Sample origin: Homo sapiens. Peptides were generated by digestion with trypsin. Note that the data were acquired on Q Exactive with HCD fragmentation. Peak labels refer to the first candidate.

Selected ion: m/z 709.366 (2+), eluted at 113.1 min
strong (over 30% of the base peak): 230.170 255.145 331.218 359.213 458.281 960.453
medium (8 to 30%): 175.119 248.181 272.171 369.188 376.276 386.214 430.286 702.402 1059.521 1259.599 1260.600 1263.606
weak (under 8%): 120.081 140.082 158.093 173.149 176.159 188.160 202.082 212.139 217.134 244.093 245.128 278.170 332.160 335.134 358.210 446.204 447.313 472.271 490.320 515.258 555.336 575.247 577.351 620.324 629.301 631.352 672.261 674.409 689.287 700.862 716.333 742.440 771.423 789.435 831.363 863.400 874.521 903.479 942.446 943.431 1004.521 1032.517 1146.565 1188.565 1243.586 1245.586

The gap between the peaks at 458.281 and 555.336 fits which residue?
Spacing 97.055 -> proline (P), residue mass 97.053.

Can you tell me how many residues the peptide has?
The peptide is 10 residues long.

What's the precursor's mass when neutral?
Taking the proton mass 1.00728 off the m/z and then multiplying by 2 gives 1416.717 Da.

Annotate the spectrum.
175.12 = y1 +R, 272.17 = y2 +P, 386.21 = y3 +N, 515.26 = y4 +E, 629.30 = y5 +N, 716.33 = y6 +S, 863.40 = y7 +F, 960.45 = y8 +P, 1059.52 = y9 +V, 359.21 = b1 +[+229.1629]-E, 458.28 = b2 +V, 555.34 = b3 +P, 702.40 = b4 +F, 789.44 = b5 +S, 903.48 = b6 +N, 1032.52 = b7 +E, 1146.57 = b8 +N, 158.09 = y1-NH3, 255.15 = y2-NH3, 369.19 = y3-NH3, 942.45 = y8-H2O, 943.43 = y8-NH3, 771.42 = b5-H2O, 331.22 = a1, 430.29 = a2, 674.41 = a4, 1004.52 = a7, 202.08 = SN internal, 217.13 = PF-CO internal, 244.09 = NE internal, 245.13 = PF internal, 332.16 = PFS internal, 446.20 = PFSN internal, 575.25 = PFSNE internal, 689.29 = PFSNEN internal, 120.08 = F immonium, 230.17 = tag ion

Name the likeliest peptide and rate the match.
[+229.1629]-EVPFSNENPR, 99%

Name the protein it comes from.
Phosphatidylinositol 3,4,5-trisphosphate 5-phosphatase 1 (INPP5D, Q92835), residues 142 to 151.

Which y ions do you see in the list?
y1, y2, y3, y4, y5, y6, y7, y8 and y9.

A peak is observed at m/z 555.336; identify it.
Peak at m/z 555.336, assigned b3: the first 3 residues (EVP), charge 1+.